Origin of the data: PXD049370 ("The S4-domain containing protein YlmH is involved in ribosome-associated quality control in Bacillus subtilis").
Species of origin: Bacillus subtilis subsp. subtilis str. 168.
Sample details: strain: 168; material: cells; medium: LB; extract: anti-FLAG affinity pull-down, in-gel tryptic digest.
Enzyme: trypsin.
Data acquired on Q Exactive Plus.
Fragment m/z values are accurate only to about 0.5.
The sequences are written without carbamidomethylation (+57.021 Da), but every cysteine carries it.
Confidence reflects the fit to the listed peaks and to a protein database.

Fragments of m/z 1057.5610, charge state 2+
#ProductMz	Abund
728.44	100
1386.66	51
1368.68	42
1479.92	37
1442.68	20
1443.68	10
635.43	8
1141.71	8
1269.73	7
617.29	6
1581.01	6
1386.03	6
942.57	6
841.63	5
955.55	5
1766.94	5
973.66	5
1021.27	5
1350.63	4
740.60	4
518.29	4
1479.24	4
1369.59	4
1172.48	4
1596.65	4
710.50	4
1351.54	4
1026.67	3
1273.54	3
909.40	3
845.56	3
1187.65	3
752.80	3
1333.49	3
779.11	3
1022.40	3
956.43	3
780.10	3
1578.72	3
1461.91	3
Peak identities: y5+ (518.29); y7+ +PL (728.44); y8+ +I (841.63); y9+ +T (942.57); y11+ +AQ (1141.71); y12+ +Q (1269.73); y14+ +PI (1479.92); y14++ (740.60); y15+ +T (1581.01); b8+ (845.56); b9+ +Q (973.66); b11+ +AQ (1172.48); b12+ +T (1273.54); b13+ +I (1386.66); b17+ (1766.94); y7-H2O+ (710.50); y14-H2O+ (1461.91); b6-H2O+ (617.29); b13-H2O+ (1368.68); b15-H2O+ (1578.72); b6+ or y12++ (635.43)
Proposed sequence: GFEEATPIQAQTIPLGLSNK
Conf.: 99%
Monoisotopic mass: 2113.1055 Da
Precursor error: +0.9 ppm
Protein: DEAD-box ATP-dependent RNA helicase CshA (cshA, P96614)
Residues: 22-41
Protein's organism: Bacillus subtilis
Order taken from the database: G1-A5, P7-I8, A10-Q11, P14-L15, G16-L17, S18-K20